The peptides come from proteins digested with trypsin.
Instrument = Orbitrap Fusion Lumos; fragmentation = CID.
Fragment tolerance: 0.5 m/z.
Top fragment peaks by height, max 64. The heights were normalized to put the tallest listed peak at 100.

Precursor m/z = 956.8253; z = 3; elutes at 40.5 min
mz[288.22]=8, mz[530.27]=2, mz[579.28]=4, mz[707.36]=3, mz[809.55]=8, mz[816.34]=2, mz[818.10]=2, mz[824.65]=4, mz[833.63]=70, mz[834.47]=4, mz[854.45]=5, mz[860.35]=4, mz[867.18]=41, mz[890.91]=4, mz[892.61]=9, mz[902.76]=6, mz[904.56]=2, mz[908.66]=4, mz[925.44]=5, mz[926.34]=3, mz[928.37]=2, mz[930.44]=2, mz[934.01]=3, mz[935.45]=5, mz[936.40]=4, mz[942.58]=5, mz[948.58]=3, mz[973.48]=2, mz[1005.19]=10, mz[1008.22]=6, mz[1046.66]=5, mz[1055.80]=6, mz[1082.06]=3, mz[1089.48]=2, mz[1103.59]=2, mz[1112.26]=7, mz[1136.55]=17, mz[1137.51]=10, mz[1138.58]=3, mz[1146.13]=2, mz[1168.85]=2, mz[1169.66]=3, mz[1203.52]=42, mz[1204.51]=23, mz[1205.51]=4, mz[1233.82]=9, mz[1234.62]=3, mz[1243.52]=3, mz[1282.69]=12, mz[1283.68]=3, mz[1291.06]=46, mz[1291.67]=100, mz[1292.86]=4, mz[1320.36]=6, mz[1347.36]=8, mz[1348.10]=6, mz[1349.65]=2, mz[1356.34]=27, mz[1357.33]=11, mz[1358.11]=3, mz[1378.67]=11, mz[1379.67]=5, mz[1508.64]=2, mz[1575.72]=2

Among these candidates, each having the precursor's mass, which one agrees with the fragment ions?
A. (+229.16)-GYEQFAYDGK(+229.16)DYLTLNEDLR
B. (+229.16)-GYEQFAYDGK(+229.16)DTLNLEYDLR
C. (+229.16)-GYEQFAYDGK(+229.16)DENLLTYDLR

It is A, (+229.16)-GYEQFAYDGK(+229.16)DYLTLNEDLR. Compare the matched b and y ions: 23 for A, 16 for B and 16 for C.

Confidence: 0.99
Fragment ions:
288.22	y2
860.35	y7
973.48	y8
1136.55	y9
833.63	y12++
890.91	y13++
1008.22	y15++
1291.67	y19++
579.28	b3
707.36	b4
854.45	b5
925.44	b6
1203.52	b8
809.55	b10++
867.18	b11++
948.58	b12++
1005.19	b13++
1055.80	b14++
1112.26	b15++
1233.82	b17++
1291.06	b18++
1243.52	b9-NH3
926.34	b6 isotope
1137.51	y9 isotope
1204.51	b8 isotope